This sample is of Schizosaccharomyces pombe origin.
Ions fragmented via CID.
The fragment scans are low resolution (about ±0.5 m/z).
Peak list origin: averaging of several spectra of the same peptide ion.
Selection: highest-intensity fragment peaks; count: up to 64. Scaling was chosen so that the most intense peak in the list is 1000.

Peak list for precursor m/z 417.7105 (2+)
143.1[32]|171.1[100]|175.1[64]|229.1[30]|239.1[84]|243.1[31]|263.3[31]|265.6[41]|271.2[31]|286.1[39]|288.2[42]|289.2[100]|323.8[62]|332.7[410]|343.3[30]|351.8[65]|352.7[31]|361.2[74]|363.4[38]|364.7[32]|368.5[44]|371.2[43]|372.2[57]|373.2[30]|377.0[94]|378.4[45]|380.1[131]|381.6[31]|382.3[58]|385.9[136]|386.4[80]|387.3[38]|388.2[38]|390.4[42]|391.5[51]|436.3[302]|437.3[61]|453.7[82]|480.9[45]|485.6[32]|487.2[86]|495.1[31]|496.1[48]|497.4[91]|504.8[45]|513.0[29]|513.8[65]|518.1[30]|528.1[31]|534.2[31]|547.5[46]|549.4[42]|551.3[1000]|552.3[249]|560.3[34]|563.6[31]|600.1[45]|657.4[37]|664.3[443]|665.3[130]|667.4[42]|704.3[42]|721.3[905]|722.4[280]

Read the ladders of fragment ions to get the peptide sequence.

The precursor's neutral mass is 833.406 Da, given m/z 417.7105 and charge 2+.

Beginning at water plus a proton (19.018), read the y ions from the C-terminus:
y1 175.1: +156.1 = R
y2 289.2: +114.1 = N
y3 436.3: +147.1 = perhaps F, or M(+15.99)
y4 551.3: +115.0 = D
y5 664.3: +113.0 = L/I
y6 721.3: +57.0 = G
The last y ion falls 113.1 short of MH+, which corresponds to L/I

Result: LGLD[147.1]NR, incomplete where a mass is shown. Mass does not tell L from I, so L stands for either.

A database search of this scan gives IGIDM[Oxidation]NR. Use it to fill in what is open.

Gap 147.1 -> M[Oxidation] (147.035)
Calculated mass 833.407 Da; observed 833.406 Da.

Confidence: confident
Annotation:
ion	m/z
y1 +R	175.1
y2 +N	289.2
y3 +M[Oxidation]	436.3
y4 +D	551.3
y5 +I	664.3
y5²⁺	332.7
y6 +G	721.3
b2 +IG	171.1
y4-NH3	534.2
y6-NH3	704.3
a2	143.1
y3 iso1	437.3
y4 iso1	552.3
y5 iso1	665.3
y6 iso1	722.4